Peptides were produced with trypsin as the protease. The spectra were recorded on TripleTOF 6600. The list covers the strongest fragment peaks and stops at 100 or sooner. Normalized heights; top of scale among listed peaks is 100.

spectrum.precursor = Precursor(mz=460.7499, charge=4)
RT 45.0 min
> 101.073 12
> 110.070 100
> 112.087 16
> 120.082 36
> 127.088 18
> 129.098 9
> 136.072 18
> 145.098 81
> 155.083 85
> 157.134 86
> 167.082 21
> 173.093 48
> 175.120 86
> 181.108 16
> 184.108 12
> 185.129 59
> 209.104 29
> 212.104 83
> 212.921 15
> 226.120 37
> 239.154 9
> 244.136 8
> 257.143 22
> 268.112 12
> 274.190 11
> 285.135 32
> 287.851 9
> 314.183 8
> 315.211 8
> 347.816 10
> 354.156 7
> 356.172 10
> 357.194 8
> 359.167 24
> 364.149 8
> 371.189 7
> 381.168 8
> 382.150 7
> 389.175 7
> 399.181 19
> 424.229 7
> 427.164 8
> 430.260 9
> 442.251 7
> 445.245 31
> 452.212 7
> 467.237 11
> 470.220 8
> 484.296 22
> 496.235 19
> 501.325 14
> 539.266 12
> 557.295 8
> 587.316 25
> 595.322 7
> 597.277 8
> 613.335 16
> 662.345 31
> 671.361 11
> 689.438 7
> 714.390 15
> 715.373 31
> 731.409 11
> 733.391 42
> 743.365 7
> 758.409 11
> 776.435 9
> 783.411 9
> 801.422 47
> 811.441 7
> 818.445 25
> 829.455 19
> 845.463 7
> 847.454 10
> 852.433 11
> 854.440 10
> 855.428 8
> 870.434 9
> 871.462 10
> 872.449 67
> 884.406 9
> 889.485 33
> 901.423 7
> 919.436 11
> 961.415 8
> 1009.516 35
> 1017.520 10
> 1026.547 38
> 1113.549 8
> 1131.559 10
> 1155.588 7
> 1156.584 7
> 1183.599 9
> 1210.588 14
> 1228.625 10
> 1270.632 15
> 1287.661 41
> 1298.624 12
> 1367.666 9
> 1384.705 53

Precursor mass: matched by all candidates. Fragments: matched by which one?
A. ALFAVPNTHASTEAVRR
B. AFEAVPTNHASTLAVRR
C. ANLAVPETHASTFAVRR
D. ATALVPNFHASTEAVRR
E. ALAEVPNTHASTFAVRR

Choice D (ATALVPNFHASTEAVRR). In terms of matched b and y ions, the counts are 8 for A, 5 for B, 3 for C, 11 for D and 4 for E.

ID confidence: 0.99
Annotation: 110.070 Imm-H, 112.087 Imm-R-NH3, 120.082 Imm-F, 145.098 a(2), 155.083 b(2)-H2O, 157.134 internal-AL-CO, 173.093 b(2), 175.120 y(1), 181.108 internal-HA-CO, 184.108 internal-PN-CO, 185.129 internal-AL, 209.104 internal-HA, 212.104 internal-PN, 226.120 b(3)-H2O, 285.135 internal-FH, 356.172 internal-FHA, 399.181 internal-NFH, 445.245 y(8)++, 484.296 y(4)-NH3, 501.325 y(4), 587.316 y(10)++, 613.335 y(5)-NH3, 714.390 y(6)-NH3, 731.409 y(6), 733.391 y(13)-H2O++, 801.422 y(7)-NH3, 818.445 y(7), 871.462 y(8)-H2O, 872.449 y(8)-NH3, 889.485 y(8), 1009.516 y(9)-NH3, 1026.547 y(9), 1155.588 y(10)-H2O, 1156.584 y(10)-NH3, 1270.632 y(11)-NH3, 1287.661 y(11), 1367.666 y(12)-NH3, 1384.705 y(12)